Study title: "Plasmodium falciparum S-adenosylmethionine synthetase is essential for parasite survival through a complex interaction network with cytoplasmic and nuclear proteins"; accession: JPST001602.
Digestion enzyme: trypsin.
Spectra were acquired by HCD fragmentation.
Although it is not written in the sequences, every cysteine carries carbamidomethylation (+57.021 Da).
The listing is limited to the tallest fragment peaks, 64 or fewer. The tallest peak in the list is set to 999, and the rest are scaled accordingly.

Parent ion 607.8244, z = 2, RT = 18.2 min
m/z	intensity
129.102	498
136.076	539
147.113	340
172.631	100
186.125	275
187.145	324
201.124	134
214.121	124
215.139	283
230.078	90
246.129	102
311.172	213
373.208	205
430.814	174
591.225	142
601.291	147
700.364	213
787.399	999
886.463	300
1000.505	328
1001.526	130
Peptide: LTNVSVNNPEK - 99%
Mods: none | Molecular formula: C51H87N15O19 | Monoisotopic mass: 1213.6303 Da | Precursor error: +3.3 ppm | Intensity explained: 75% | Observed mass: 1213.634 Da
Annotation:
129.102	498	y1-H2O
136.076	539	unassigned
147.113	340	y1
172.631	100	unassigned
186.125	275	int NV-CO
187.145	324	a2
201.124	134	unassigned
214.121	124	int NV
215.139	283	b2
230.078	90	unassigned
246.129	102	unassigned
311.172	213	b3-H2O
373.208	205	y3
430.814	174	unassigned
591.225	142	unassigned
601.291	147	y5
700.364	213	y6
787.399	999	y7
886.463	300	y8
1000.505	328	y9
1001.526	130	unassigned